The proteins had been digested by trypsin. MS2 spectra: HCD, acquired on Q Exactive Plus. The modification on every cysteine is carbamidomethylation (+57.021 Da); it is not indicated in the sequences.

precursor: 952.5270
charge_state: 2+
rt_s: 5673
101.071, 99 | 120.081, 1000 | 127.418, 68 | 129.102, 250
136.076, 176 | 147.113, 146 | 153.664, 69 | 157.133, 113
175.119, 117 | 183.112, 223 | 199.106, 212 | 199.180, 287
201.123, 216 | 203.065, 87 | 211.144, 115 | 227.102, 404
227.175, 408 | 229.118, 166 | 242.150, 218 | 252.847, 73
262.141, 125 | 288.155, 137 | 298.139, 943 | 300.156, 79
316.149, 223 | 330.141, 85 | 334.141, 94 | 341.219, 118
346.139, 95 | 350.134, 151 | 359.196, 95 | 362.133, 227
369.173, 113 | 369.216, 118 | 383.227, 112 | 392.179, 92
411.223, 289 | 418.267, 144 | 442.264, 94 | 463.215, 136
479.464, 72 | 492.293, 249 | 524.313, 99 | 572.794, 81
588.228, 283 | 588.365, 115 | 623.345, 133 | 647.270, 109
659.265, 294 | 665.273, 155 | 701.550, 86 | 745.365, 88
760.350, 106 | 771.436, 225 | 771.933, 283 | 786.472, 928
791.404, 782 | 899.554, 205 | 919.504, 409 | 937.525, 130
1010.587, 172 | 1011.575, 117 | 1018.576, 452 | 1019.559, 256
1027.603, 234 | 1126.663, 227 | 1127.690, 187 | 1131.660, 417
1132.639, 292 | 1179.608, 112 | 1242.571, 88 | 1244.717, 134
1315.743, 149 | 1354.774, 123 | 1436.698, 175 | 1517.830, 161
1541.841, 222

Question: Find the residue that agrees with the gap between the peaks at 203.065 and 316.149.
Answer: The match is leucine or isoleucine (L/I): gap 113.084, residue mass 113.084.

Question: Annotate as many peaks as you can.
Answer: 101.071 -> immonium Q, 129.102 -> y1-H2O, 136.076 -> immonium Y, 147.113 -> y1, 203.065 -> b2, 288.155 -> a3, 298.139 -> b3-H2O, 316.149 -> b3, 350.134 -> AYD internal, 369.173 -> b4-H2O, 392.179 -> YDI internal, 418.267 -> y4, 463.215 -> N[+0.9840]LAY internal, 588.365 -> y6, 647.270 -> b6-H2O, 665.273 -> b6, 760.350 -> b7-H2O, 786.472 -> y8, 899.554 -> y9, 1010.587 -> y10-NH3, 1027.603 -> y10, 1126.663 -> y11, 1354.774 -> y13, 1517.830 -> y14

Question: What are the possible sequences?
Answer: SN[+0.9840]LAYDIVQLPTGLTGIK 0.98

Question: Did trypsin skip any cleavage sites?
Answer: No missed sites.

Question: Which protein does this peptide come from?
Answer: Heat shock 70 kDa protein 4 (HSPA4, P34932), residues 85 to 102.